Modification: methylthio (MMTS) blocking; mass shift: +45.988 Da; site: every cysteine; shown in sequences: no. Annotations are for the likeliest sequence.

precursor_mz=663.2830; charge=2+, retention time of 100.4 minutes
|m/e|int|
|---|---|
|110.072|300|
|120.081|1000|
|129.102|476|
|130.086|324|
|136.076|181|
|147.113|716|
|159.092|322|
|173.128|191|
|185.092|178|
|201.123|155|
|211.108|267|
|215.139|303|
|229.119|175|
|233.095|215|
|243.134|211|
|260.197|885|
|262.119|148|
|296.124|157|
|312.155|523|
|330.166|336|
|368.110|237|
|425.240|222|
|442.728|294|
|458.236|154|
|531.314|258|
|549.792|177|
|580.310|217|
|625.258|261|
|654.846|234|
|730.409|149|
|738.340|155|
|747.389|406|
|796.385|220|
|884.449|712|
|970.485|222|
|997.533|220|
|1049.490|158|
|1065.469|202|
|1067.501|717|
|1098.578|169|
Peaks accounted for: {"y1 +K": 147.113, "y2 +L": 260.197, "y6": 730.409, "y9 +CDA": 1065.469, "y1-H2O": 129.102, "y1-NH3": 130.086, "a2": 233.095}
Peptide: EMCDADQVQLK (confidence 90%)
Chemical formula: C52H88N14O20S3
Calculated monoisotopic mass: 1324.5461 Da
Species: Mus musculus
Observed mass: 1324.551 Da
Residues the ladder does not order: E1-M2, C3-A5, D6-Q9

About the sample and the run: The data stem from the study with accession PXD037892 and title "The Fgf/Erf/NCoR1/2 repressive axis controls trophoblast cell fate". The sample is from Mus musculus. Recorded for this sample: strain: TSGFP trophoblast stem cell line; material: trophoblast stem cells; genotype: Tbl1x-3xFlag overexpression; treatment: PD0325901; dose: 3 µM; extract: anti-FLAG co-immunoprecipitation of nuclear extract, on-bead digest; method: Q Exactive HF. Proteins were cut into peptides with trypsin. The spectra were recorded with HCD fragmentation.